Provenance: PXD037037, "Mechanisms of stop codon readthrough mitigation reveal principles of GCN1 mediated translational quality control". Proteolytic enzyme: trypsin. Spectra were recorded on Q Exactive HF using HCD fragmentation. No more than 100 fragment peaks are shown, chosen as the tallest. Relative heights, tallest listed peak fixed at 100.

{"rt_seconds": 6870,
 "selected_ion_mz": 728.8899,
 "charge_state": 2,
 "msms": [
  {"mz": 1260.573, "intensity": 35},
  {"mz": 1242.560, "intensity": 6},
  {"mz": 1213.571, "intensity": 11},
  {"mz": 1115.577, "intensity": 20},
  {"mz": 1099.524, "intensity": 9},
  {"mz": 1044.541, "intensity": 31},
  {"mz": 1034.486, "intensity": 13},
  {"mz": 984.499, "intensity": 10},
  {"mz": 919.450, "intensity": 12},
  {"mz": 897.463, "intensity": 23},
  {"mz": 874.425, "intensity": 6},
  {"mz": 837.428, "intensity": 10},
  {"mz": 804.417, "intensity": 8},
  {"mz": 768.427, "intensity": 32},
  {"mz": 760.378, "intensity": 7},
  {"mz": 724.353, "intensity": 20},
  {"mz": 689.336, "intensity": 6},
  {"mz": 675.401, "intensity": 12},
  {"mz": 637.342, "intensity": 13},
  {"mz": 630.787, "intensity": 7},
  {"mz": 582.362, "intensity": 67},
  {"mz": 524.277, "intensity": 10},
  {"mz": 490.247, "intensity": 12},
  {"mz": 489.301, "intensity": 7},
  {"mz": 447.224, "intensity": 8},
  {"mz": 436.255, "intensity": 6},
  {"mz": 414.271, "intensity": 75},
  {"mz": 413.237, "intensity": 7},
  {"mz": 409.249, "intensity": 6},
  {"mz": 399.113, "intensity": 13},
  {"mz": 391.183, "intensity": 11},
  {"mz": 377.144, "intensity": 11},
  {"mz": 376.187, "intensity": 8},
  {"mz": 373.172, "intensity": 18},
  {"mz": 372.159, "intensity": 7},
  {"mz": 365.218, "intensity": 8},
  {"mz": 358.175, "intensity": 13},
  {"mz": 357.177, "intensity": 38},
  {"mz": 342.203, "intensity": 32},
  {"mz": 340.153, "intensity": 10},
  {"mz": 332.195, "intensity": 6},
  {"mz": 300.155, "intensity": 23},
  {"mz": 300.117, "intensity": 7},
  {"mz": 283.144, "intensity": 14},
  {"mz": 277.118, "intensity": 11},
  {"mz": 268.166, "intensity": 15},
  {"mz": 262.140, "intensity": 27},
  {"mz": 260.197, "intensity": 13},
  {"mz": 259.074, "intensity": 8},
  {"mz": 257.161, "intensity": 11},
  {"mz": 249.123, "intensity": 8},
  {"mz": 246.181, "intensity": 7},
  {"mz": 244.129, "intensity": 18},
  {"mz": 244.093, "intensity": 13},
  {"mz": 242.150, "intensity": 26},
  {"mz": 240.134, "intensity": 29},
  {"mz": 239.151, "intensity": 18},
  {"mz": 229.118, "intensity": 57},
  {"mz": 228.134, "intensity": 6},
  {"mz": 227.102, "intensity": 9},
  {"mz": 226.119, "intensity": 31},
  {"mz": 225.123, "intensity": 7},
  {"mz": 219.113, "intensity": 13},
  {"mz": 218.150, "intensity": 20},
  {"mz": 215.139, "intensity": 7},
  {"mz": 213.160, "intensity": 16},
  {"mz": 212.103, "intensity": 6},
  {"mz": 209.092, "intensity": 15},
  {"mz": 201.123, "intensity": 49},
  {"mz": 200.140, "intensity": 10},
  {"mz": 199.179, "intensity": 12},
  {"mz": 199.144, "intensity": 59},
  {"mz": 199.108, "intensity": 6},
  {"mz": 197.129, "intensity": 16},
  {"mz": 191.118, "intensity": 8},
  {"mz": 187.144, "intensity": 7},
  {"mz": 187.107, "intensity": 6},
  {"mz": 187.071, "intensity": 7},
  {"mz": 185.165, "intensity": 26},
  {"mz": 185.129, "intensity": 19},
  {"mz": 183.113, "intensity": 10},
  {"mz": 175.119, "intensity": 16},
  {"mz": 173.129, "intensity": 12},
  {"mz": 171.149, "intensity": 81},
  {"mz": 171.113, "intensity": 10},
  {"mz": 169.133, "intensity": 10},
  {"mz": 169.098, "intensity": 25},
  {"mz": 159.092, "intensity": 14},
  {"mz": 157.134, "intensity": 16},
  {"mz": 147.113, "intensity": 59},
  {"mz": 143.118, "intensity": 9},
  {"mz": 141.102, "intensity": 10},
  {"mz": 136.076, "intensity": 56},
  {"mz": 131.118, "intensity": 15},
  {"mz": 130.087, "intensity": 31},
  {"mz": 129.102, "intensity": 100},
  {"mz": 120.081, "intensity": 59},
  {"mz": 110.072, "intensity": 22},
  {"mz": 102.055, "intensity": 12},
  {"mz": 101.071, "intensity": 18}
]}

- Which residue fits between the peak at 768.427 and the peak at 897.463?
  Spacing 129.036 -> glutamate (E), residue mass 129.043.

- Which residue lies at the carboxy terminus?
  It is lysine (K).

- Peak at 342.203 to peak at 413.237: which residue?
  The residue matching the gap of 71.034 is alanine (A), residue mass 71.037.

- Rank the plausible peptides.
  LDIAFEGEPAPVAK 99%

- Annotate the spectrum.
  y1-H2O (129.10); y4 (414.27); y6 (582.36); imm F (120.08); y1 (147.11); b2 (229.12); a2 (201.12); y8 (768.43); b3 (342.20); y1-NH3 (130.09); y10 (1044.54); y9 (897.46); internal DIA (300.16); y2 (218.15); y11 (1115.58); internal APV (268.17); imm E (102.06); y2-H2O (200.14); internal PAPV (365.22); internal DIAF (447.22); b4 (413.24); internal PAPVA (436.26); internal IAF (332.20)
Likely co-fragmented peptide: DKNDFISFVEDK, charge 2, m/z 728.85; its peaks: b2 (244.13); y2 (262.14); b3 (358.18); y3 (391.18); y4 (490.25); y6 (724.35); y8 (984.50); y9 (1099.52); y10 (1213.57)